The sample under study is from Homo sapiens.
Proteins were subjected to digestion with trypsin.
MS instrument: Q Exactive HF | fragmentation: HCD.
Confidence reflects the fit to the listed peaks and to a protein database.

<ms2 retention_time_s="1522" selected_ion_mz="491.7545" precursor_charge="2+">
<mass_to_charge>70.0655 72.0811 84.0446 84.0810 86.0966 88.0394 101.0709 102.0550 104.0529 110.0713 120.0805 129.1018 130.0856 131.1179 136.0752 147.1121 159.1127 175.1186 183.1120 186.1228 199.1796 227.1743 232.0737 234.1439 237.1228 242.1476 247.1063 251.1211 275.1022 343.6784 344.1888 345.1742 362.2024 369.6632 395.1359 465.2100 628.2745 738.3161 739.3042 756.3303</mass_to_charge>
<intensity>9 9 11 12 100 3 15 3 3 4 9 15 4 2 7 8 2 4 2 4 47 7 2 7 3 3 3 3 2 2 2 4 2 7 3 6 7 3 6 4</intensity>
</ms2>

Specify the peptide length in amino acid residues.
Residue count: 8.

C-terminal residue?
The residue is lysine (K).

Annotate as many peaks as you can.
Imm-Q-NH3 84.04, Imm-K-NH3 84.08, Imm-L/I 86.10, Imm-Q 101.07, y1-H2O+ 129.10, y1-NH3+ 130.09, Imm-Y 136.08, y1+ 147.11, a2+ 199.18, b2+ 227.17, int(CQ) 232.07, y2+ 234.14, int(IQ) 242.15, y3-H2O+ 344.19, y3-NH3+ 345.17, y3+ 362.20, y6-H2O++ 369.66, int(QYC) 395.14, y4+ 465.21, y5+ 628.27, y6-H2O+ 738.32, y6-NH3+ 739.30, y6+ 756.33

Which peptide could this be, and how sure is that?
LIQYCQSK, probability 99%

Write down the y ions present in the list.
y1, y2, y3, y4, y5 and y6.

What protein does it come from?
Aldo-keto reductase family 1 member B1 (AKR1B1, P15121), residues 196 to 203.

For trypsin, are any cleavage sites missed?
No site was missed.

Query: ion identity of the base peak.
The signal at m/z 86.0966 corresponds to Imm-L/I, namely the immonium ion of leucine or isoleucine.